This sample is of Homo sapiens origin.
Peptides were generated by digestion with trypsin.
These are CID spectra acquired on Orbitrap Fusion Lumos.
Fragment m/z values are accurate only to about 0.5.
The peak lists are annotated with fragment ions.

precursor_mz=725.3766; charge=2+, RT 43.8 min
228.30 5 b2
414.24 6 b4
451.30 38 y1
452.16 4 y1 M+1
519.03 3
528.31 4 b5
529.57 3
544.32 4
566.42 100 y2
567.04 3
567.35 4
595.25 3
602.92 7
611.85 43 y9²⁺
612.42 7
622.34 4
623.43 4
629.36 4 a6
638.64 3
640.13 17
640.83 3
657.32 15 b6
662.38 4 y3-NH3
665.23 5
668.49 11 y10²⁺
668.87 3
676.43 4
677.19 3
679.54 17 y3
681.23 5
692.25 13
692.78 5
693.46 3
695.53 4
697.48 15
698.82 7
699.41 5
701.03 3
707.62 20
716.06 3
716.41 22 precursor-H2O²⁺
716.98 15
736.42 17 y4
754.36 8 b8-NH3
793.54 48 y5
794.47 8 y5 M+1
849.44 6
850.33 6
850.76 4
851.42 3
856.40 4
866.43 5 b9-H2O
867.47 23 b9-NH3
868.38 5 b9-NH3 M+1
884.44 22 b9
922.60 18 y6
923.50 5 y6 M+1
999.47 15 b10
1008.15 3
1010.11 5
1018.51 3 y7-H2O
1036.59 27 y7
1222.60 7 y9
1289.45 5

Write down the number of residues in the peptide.
Residues: 11.

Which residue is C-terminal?
The residue is lysine (K).

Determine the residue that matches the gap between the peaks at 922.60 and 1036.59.
The spacing comes out at 113.99. That corresponds to asparagine (N), residue mass 114.04.

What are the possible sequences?
NIGENEGGIDK[+304.2071] [99%]

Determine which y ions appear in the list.
y1, y2, y3, y4, y5, y6, y7, y9 and y10.

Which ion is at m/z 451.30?
The ion observed at m/z 451.30 is y1. It represents the last residue (K), charge 1+.

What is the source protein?
1,4-alpha-glucan-branching enzyme (GBE1, Q04446), residues 58 to 68.